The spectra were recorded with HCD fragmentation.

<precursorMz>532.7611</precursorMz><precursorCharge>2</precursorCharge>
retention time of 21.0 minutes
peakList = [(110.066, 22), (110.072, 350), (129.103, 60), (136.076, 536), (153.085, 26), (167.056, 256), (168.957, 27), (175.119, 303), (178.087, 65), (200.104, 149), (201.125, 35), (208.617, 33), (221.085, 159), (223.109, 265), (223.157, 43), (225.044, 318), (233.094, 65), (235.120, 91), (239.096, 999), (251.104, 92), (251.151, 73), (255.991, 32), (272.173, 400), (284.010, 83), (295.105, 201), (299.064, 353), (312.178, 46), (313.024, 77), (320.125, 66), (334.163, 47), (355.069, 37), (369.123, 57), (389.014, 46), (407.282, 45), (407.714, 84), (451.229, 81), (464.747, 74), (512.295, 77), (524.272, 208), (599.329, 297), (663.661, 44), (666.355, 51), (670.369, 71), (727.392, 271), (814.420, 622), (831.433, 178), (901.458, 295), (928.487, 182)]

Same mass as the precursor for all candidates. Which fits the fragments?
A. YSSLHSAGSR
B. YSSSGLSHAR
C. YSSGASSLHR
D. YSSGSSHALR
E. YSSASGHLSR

Candidate C: YSSGASSLHR. Matched b and y ions stand at 7 for A, 7 for B, 11 for C, 8 for D and 8 for E.

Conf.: 99%
Interpreted peaks: 110.07 = imm(H), 136.08 = imm(Y), 175.12 = y1, 201.13 = internal SL, 223.11 = a2, 223.16 = internal LH-28, 233.09 = b2-18, 251.10 = b2, 251.15 = internal LH, 312.18 = y2, 320.13 = b3-18, 407.71 = y8^2+, 451.23 = y9^2+, 512.30 = y4, 599.33 = y5, 670.37 = y6, 727.39 = y7, 814.42 = y8, 901.46 = y9